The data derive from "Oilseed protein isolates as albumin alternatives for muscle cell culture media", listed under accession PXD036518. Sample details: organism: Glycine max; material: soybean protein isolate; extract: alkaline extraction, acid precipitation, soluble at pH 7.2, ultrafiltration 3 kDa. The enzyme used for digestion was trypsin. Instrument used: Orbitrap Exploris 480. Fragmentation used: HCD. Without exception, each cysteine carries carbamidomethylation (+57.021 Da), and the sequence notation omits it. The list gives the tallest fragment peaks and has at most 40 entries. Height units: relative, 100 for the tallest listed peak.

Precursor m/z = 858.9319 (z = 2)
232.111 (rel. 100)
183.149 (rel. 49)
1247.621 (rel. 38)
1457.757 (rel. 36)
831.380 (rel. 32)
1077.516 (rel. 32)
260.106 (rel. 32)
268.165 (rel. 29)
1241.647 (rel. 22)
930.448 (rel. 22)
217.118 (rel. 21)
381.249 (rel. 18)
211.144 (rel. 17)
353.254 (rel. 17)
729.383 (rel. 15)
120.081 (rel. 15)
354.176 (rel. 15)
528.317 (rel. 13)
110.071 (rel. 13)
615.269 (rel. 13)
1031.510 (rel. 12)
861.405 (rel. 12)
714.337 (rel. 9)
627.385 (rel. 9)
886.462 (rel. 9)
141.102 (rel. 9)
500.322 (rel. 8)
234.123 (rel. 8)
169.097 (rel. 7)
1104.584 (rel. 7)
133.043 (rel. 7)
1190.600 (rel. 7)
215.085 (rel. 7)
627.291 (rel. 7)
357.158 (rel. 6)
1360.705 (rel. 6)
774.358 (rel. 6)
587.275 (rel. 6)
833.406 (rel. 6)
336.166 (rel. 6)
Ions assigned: 217.118 [y2] | 354.176 [y3] | 627.291 [y5] | 774.358 [y6] | 831.380 [y7] | 930.448 [y8] | 1077.516 [y9] | 1190.600 [y10] | 1247.621 [y11] | 1360.705 [y12] | 1457.757 [y13] | 729.383 [y13++] | 260.106 [b2] | 357.158 [b3] | 336.166 [y3-H2O] | 133.043 [a1] | 232.111 [a2] | 183.149 [int. PI-CO] | 211.144 [int. PI] | 268.165 [int. PIG] | 381.249 [int. PIGL] | 528.317 [int. PIGLF] | 627.385 [int. PIGLFV] | 110.071 [Imm-H] | 120.081 [Imm-F]
Suggested sequence: CVPIGLFVGFCIHPT [0.99]
Mods: only the fixed ones; Elemental formula: C80H121N19O19S2; Cleavages seen: 11 of 14; Residues whose order the peaks leave open: C1-V2, C11-I12, P14-T15